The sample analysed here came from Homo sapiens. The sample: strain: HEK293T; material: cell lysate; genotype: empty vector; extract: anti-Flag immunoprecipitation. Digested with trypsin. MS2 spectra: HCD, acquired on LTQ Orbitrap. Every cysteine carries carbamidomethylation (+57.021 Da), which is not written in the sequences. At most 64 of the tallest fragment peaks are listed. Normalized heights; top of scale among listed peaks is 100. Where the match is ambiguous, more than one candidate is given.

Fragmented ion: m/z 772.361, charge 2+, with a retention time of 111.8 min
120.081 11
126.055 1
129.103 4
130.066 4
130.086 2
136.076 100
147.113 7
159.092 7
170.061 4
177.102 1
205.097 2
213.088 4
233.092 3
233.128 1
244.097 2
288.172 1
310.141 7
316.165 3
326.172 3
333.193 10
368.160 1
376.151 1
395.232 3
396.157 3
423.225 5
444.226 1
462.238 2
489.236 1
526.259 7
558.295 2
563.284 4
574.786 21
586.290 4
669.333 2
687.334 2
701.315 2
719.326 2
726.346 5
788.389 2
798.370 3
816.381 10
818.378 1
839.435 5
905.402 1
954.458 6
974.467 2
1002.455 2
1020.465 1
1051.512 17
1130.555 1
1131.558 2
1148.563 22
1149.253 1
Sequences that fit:
- (+27.99)-GFYPPDIYTEWK	fairly confident, 85%
Molecular formula: C76H98N14O21; Theoretical neutral mass: 1542.7031 Da; Explained intensity: 85%; Backbone bonds with an ion: 10 of 11; Neutral mass: 1542.707 Da; Order not shown by the fragments: G1-F2
Fragment annotation: 120.081 (imm F) | 129.103 (y1-18) | 130.086 (y1-17) | 136.076 (imm Y) | 147.113 (y1) | 159.092 (imm W) | 205.097 (a2) | 213.088 (int PD) | 233.092 (b2) | 310.141 (int PPD) | 316.165 (y2-17) | 326.172 (int PDI) | 333.193 (y2) | 368.160 (a3) | 396.157 (b3) | 423.225 (int PPDI) | 444.226 (y3-18) | 462.238 (y3) | 489.236 (int PDIY) | 526.259 (y8^2) | 563.284 (y4) | 574.786 (y9^2) | 586.290 (int PPDIY) | 687.334 (int PPDIYT) | 719.326 (int PDIYTE) | 726.346 (y5) | 818.378 (b7) | 839.435 (y6) | 954.458 (y7) | 1051.512 (y8) | 1130.555 (y9-18) | 1131.558 (y9-18+i) | 1148.563 (y9)